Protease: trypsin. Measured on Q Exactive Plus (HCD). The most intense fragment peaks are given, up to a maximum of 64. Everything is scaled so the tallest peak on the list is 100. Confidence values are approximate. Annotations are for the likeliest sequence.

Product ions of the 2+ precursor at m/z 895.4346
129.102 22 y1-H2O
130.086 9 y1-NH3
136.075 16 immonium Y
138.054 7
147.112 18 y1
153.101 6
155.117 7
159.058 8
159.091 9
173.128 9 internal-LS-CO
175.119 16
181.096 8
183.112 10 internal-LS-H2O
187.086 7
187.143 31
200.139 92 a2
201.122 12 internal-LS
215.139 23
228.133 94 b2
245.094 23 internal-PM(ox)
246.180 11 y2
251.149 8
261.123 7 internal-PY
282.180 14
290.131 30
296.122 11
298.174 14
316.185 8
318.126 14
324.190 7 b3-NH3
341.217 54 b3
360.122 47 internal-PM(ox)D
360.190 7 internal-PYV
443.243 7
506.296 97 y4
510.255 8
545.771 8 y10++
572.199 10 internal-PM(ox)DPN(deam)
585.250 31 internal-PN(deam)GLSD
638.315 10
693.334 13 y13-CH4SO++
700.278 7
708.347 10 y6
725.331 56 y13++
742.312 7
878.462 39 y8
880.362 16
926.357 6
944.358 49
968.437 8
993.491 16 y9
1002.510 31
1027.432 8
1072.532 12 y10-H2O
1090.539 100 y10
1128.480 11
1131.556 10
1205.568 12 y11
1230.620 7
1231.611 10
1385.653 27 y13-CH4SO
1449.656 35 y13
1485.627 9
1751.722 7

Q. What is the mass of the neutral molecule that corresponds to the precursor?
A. 1788.855 Da; that is (m/z − 1.00728) times 2.

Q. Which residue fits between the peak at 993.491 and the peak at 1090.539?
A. The gap amounts to 97.048; the matching residue is proline (P) at residue mass 97.053.

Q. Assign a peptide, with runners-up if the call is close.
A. {"NLIPM(ox)DPN(deam)GLSDPYVK": "99%"}